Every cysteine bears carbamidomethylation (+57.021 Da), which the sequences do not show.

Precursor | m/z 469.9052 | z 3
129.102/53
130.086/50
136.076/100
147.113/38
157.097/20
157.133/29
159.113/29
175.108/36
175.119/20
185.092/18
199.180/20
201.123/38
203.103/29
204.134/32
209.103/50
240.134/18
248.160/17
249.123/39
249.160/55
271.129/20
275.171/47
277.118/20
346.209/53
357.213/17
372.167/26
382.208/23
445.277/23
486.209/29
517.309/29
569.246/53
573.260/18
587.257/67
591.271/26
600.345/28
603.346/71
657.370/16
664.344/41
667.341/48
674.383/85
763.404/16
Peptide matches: {"HAYNTFAGTVAAGK": "99%"}
Molecular formula: C63H94N18O19 | Monoisotopic mass: 1406.6943 Da | Precursor mass error: -0.3 ppm | Backbone bonds with an ion: 11 of 13 | Neutral mass: 1406.694 Da | Stretches of unproven order: H1-A2, G8-T9
Labelled peaks:
147.11 → y1
204.13 → y2
275.17 → y3
346.21 → y4
445.28 → y5
603.35 → y7
674.38 → y8
209.10 → b2
372.17 → b3
486.21 → b4
587.26 → b5
129.10 → y1-H2O
130.09 → y1-NH3
569.25 → b5-H2O
201.12 → TV internal
249.12 → TF internal
136.08 → Imm-Y

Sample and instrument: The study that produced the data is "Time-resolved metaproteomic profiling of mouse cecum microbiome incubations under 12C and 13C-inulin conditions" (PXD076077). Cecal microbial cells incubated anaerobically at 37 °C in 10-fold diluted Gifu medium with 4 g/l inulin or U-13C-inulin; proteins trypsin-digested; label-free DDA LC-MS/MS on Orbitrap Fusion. enzyme=trypsin. Instrument used: Orbitrap Fusion. Fragmentation used: HCD.